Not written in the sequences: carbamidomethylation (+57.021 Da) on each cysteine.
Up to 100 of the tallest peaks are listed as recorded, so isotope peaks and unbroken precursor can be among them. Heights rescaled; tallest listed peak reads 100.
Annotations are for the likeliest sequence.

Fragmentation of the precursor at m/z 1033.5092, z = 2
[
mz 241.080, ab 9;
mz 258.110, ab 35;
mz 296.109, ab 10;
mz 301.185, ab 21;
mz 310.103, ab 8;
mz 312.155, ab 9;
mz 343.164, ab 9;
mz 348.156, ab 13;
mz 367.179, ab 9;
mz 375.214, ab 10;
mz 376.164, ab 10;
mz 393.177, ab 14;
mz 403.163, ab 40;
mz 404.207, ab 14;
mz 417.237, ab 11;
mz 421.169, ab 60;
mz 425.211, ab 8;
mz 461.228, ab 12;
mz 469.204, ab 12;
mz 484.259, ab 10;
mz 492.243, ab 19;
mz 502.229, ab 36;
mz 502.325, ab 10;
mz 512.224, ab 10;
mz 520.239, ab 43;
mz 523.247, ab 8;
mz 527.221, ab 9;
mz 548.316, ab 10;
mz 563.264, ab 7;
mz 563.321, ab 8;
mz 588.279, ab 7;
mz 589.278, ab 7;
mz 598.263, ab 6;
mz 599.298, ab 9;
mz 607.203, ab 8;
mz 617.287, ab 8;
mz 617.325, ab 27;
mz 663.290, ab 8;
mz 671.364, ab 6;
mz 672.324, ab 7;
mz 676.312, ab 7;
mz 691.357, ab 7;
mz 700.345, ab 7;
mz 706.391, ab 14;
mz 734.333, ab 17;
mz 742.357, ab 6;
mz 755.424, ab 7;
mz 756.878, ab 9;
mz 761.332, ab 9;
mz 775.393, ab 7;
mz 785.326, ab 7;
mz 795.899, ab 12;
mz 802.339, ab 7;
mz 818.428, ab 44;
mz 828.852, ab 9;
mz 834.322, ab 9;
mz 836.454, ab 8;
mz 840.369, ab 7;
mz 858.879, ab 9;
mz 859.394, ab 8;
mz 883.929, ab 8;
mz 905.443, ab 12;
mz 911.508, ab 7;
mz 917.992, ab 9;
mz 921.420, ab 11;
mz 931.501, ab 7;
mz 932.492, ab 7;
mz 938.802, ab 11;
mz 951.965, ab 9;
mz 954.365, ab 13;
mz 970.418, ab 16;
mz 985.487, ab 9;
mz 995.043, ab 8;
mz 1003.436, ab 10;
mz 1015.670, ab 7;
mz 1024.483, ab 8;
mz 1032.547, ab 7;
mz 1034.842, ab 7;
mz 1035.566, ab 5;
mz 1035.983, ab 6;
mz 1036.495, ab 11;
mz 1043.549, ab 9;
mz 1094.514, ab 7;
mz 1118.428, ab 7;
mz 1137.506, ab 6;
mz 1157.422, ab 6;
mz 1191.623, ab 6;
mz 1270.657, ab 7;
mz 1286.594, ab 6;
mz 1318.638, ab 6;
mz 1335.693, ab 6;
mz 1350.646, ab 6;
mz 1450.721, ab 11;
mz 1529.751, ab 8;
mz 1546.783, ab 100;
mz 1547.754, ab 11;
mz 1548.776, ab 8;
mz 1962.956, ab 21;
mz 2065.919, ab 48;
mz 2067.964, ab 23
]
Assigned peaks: y4 502.325 | y7 +NSD 818.428 | y8 +I 931.501 | y11 +QEF 1335.693 | y13 +PN 1546.783 | b2 +EQ 258.110 | b3 +Y 421.169 | b4 +V 520.239 | b5 +P 617.287 | b7 +NQ 859.394 | y11-NH3 1318.638 | y13-NH3 1529.751 | b2-NH3 241.080 | b3-H2O 403.163 | b4-H2O 502.229 | b8-H2O 970.418 | a3 393.177 | a4 492.243 | parent-H2O²⁺ 1024.483 | int(PNQE) 469.204
Peptide matches:
#1 EQYVPNQEFINSDLLEK (very high, 99%)
Molecular formula: C92H140N22O32
Calculated monoisotopic mass: 2065.0004 Da
Cleavages seen: 9 of 16
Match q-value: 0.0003
Taxon: Mus musculus
Residues whose order the peaks leave open: E1-Q2, E8-F9, N11-D13, L14-K17

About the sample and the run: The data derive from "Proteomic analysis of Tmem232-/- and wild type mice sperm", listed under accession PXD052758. The analysed material came from Mus musculus. Sample conditions: material: sperm from caudal epididymis; time: 8 weeks old; multiplexed genotypes: Tmem232 knockout and wild type. Digested with trypsin. Instrument used: timsTOF Pro. Peaks come from MaxQuant's processed lists, in which most multiply charged fragments are given as 1+.